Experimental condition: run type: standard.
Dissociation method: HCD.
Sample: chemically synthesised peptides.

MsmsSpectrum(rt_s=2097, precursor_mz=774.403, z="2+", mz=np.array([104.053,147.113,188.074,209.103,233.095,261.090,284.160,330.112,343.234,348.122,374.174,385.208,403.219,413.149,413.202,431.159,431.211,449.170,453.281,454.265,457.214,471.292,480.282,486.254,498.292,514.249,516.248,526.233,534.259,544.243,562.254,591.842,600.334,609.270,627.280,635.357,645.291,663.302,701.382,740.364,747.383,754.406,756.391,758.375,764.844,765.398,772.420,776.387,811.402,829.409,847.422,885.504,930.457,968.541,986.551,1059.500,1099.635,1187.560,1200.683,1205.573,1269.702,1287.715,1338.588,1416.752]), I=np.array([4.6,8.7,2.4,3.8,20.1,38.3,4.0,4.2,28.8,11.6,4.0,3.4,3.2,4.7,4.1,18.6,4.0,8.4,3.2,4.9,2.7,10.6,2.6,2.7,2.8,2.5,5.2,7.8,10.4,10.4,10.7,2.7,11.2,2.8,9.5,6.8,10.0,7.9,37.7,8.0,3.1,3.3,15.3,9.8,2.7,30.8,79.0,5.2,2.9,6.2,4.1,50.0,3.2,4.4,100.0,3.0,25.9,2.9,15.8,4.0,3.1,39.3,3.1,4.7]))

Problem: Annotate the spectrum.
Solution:
- y1 +K, 147.113
- y3 +PV, 343.234
- y4 +Q, 471.292
- y5 +E, 600.334
- y6 +T, 701.382
- y7 +A, 772.420
- y8 +L, 885.504
- y9 +T, 986.551
- y10 +L, 1099.635
- y11 +T, 1200.683
- y12 +S, 1287.715
- y13 +E, 1416.752
- b2 +ME, 261.090
- b3 +S, 348.122
- b4 +T, 449.170
- b5 +L, 562.254
- b6 +T, 663.302
- b7 +L, 776.387
- b8 +A, 847.422
- b11 +TEQ, 1205.573
- y4-H2O, 453.281
- y4-NH3, 454.265
- y7-H2O, 754.406
- y9-H2O, 968.541
- y11-H2O^2, 591.842
- y12-H2O, 1269.702
- y12-H2O^2, 635.357
- b3-H2O, 330.112
- b4-H2O, 431.159
- b5-H2O, 544.243
- b6-H2O, 645.291
- b7-H2O, 758.375
- b8-H2O, 829.409
- b9-H2O, 930.457
- b10-H2O, 1059.500
- b11-H2O, 1187.560
- a2, 233.095
- a5, 534.259
- p-H2O^2, 765.398
- int(STLT), 403.219
- int(ESTL), 431.211
- Imm-M, 104.053

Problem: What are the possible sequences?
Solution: MESTLTLATEQPVK
Confidence in the match: 99%